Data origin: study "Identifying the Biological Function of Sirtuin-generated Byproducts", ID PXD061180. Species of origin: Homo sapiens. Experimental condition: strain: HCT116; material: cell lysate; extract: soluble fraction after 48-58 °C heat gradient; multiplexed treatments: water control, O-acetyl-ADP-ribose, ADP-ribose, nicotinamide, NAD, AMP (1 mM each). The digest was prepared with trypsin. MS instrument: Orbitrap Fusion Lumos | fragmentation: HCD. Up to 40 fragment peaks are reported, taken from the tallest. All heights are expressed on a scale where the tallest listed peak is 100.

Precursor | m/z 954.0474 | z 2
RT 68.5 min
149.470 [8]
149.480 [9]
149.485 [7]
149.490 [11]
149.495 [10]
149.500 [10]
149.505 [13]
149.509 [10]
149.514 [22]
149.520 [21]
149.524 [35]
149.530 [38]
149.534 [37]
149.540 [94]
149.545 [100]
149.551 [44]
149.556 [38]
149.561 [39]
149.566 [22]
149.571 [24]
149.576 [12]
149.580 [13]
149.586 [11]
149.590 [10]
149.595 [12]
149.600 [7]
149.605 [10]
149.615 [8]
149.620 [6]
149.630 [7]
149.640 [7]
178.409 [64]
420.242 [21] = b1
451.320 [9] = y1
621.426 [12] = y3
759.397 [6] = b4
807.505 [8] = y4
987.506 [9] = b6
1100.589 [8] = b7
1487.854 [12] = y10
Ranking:
1) [+304.2071]-DPNQVELWGLK[+304.2071] (highly likely, 90%)
Mods: a TMTpro tag on the N-terminus and a TMTpro tag on K11; Theoretical neutral mass: 1906.0809 Da; Error: -0.4 ppm; Cleavages seen: 6 of 10; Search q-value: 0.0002; Protein's organism: Homo sapiens; Order not fixed by the main ion series: P2-Q4, V5-E6, G9-L10